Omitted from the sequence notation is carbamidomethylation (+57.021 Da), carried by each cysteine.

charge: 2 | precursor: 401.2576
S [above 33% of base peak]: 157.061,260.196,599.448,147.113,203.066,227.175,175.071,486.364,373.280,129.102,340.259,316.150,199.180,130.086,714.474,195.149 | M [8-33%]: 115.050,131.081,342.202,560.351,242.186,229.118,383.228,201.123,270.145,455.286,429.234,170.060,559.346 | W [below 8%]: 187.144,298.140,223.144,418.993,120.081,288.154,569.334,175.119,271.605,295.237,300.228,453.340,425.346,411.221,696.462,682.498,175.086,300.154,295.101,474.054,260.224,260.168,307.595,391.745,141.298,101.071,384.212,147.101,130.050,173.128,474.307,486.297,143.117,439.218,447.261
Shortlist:
1. SDLLILK: 75%
2. SDLLIIK: 20%
Explained peaks under the best match: 147.113 (y1), 260.196 (y2), 373.280 (y3), 486.364 (y4), 599.448 (y5), 300.228 (y5 2+), 714.474 (y6), 203.066 (b2), 316.150 (b3), 429.234 (b4), 129.102 (y1-H2O), 130.086 (y1-NH3), 242.186 (y2-H2O), 696.462 (y6-H2O), 298.140 (b3-H2O), 411.221 (b4-H2O), 175.071 (a2), 288.154 (a3), 199.180 (int LL-CO), 201.123 (int DL-CO), 227.175 (int LL), 229.118 (int DL), 340.259 (int LLI), 342.202 (int DLL), 453.340 (int LLIL), 455.286 (int DLLI)

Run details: Species of origin: Marchantia polymorpha. The study compares Marchantia polymorpha knock-down mutants of the FERONIA homolog (Mpfer-1) and the MARIS homolog (Mpmri-1) with wild-type Tak-1 and Tak-2 by transcriptomics and proteomics. It asks how these cell wall integrity components regulate defense and abscisic acid responses. Sample conditions: run type: fraction series; material: thallus with rhizoids; pooled conditions: Tak-1, Tak-2, Mpfer-1, Mpmri-1; extract: strong cation exchange fractionation; fraction: SCX fraction 7. The digestion used trypsin. Recorded with HCD fragmentation (instrument: Q Exactive Plus).